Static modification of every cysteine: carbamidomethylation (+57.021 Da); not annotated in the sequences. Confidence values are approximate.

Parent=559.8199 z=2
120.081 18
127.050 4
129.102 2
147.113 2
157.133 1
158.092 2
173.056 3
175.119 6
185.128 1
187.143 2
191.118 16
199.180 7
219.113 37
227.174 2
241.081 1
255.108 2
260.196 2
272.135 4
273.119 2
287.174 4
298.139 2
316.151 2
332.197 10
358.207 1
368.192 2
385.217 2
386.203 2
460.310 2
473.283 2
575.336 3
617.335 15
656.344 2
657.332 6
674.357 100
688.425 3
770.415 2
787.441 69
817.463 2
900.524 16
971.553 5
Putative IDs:
- FAIIGGSALNR (very high)
Theoretical neutral mass: 1117.6244 Da
Precursor error: +0.8 ppm
Backbone bonds with an ion: 7 of 10
Observed mass: 1117.625 Da
Order not shown by the fragments: G6-S7, A8-N10
Interpreted peaks:
120.081 18 (Imm-F)
127.050 4 (unknown)
129.102 2 (unknown)
147.113 2 (unknown)
157.133 1 (internal AI-CO)
158.092 2 (y1-NH3)
173.056 3 (unknown)
175.119 6 (y1)
185.128 1 (internal AI)
187.143 2 (unknown)
191.118 16 (a2)
199.180 7 (internal II-CO)
219.113 37 (b2)
227.174 2 (internal II)
241.081 1 (unknown)
255.108 2 (unknown)
260.196 2 (unknown)
272.135 4 (y2-NH3)
273.119 2 (internal GGSA)
287.174 4 (unknown)
298.139 2 (unknown)
316.151 2 (unknown)
332.197 10 (b3)
358.207 1 (unknown)
368.192 2 (unknown)
385.217 2 (y3-NH3)
386.203 2 (internal SALN)
460.310 2 (unknown)
473.283 2 (y4)
575.336 3 (unknown)
617.335 15 (y6)
656.344 2 (y7-H2O)
657.332 6 (y7-NH3)
674.357 100 (y7)
688.425 3 (unknown)
770.415 2 (y8-NH3)
787.441 69 (y8)
817.463 2 (unknown)
900.524 16 (y9)
971.553 5 (y10)
Probable second peptide in the scan: GDEELDSLIK, charge 2, m/z 559.78; its peaks: y1 = 147.11 | b2 = 173.06 | y2 = 260.20 | y4 = 460.31 | y5 = 575.34 | y6 = 688.43 | y7 = 817.46

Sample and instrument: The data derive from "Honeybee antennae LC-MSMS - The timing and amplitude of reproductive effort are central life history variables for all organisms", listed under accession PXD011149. The sample analysed here came from Apis mellifera. Enzyme used for proteolysis: trypsin. Measured on Q Exactive.